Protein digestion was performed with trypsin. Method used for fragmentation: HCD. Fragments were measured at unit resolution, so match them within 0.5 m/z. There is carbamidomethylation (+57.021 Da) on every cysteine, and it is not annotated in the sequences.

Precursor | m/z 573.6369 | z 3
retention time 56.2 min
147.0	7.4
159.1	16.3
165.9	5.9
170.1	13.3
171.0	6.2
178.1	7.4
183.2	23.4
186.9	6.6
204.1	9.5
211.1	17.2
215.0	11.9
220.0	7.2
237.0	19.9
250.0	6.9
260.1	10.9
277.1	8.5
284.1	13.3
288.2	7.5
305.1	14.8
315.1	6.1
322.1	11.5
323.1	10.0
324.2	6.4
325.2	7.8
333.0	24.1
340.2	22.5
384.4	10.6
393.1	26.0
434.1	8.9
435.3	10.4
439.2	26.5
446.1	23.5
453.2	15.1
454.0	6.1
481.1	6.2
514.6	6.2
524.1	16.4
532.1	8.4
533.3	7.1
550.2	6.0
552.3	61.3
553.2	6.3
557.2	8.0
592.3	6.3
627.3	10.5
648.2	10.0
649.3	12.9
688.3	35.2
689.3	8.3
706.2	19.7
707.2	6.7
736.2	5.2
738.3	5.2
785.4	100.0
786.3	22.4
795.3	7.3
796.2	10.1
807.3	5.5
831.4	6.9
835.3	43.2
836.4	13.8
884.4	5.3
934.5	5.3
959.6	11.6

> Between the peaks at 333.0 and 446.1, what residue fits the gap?
Difference 113.1, in line with leucine or isoleucine (L/I) (residue mass 113.1).

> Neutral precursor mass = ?
The calculation (m/z − 1.00728) × 3 returns 1717.889 Da.

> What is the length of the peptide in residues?
16 amino acid residues.

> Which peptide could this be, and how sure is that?
1. VHSDLPGEVPLELGEK: 99%

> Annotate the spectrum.
  147.0 y1
  333.0 y3
  446.1 y4
  288.2 y5 2+
  688.3 y6
  785.4 y7
  393.1 y7 2+
  884.4 y8
  237.0 b2
  439.2 b4
  552.3 b5
  277.1 b5 2+
  649.3 b6
  325.2 b6 2+
  706.2 b7
  835.3 b8
  934.5 b9
  315.1 y3-H2O
  557.2 y5-H2O
  553.2 b5 iso1
  689.3 y6 iso1
  707.2 b7 iso1
  786.3 y7 iso1
  836.4 b8 iso1

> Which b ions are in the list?
b2, b4, b5, b6, b7, b8 and b9.

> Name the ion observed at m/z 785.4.
m/z 785.4 represents y7, namely the last 7 residues (PLELGEK), charge 1+.

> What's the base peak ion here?
The signal at m/z 785.4 corresponds to y7, namely the last 7 residues (PLELGEK), charge 1+.